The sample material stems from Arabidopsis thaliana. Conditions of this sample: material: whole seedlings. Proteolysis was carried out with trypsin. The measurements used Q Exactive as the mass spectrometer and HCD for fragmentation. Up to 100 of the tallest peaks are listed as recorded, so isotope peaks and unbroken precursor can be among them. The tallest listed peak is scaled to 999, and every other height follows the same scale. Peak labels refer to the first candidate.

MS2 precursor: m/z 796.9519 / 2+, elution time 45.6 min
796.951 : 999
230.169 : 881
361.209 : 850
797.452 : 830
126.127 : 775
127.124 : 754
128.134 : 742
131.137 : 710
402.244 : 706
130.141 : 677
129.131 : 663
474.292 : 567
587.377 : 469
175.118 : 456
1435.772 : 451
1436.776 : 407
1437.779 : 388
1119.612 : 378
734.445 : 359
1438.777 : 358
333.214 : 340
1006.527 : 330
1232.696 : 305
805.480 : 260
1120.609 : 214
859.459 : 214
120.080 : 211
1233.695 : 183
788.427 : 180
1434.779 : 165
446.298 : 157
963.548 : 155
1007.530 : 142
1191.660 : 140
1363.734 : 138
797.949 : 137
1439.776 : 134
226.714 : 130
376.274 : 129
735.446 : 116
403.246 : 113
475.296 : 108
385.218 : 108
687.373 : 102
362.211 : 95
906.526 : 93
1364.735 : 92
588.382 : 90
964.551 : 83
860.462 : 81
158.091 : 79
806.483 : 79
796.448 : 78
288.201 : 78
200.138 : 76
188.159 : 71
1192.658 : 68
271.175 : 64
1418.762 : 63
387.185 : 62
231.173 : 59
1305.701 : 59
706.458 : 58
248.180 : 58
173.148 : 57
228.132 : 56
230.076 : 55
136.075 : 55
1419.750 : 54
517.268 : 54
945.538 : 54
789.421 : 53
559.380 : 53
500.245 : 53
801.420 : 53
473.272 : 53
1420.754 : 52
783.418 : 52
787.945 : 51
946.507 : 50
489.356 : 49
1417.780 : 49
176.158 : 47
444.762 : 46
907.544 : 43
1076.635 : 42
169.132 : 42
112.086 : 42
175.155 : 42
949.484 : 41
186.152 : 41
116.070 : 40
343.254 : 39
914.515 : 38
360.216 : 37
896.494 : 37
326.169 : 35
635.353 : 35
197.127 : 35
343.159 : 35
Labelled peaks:
175.118 → y1
288.201 → y2
402.244 → y3
517.268 → y4
687.373 → y6
788.427 → y7
859.459 → y8
1006.527 → y9
1119.612 → y10
1232.696 → y11
361.209 → b1
474.292 → b2
587.377 → b3
734.445 → b4
805.480 → b5
906.526 → b6
963.548 → b7
1076.635 → b8
1191.660 → b9
1305.701 → b10
158.091 → y1-NH3
271.175 → y2-NH3
385.218 → y3-NH3
500.245 → y4-NH3
945.538 → b7-H2O
333.214 → a1
446.298 → a2
559.380 → a3
706.458 → a4
787.945 → parent-H2O^2
796.951 → parent^2
200.138 → int(NI-CO)
228.132 → int(NI)
230.076 → int(DN)
343.159 → int(LDN)
387.185 → int(TGLD)
112.086 → immonium R-NH3
120.080 → immonium F
230.169 → cleaved tag
126.127 → reporter
127.124 → reporter
128.134 → reporter
129.131 → reporter
130.141 → reporter
131.137 → reporter
231.173 → cleaved tag M+1
362.211 → b1 M+1
403.246 → y3 M+1
475.296 → b2 M+1
588.382 → b3 M+1
735.446 → b4 M+1
789.421 → y7 M+1
797.452 → parent^2 M+1
797.949 → parent^2 M+2
806.483 → b5 M+1
860.462 → y8 M+1
907.544 → b6 M+1
964.551 → b7 M+1
1007.530 → y9 M+1
1120.609 → y10 M+1
1192.658 → b9 M+1
1233.695 → y11 M+1
Proposed sequence: (tmt)-MILFATGLDNIR
ID confidence: secure
Other possibilities: none in contention
Modified residues: a TMT 6/10/11-plex tag on the N-terminus
Molecular formula: C69[13C]4H122N17[15N]O19S
Monoisotopic mass: 1591.8959 Da
Bond coverage: 11 of 11
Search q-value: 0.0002
Neutral mass: 1591.889 Da
Residues whose order the peaks leave open: none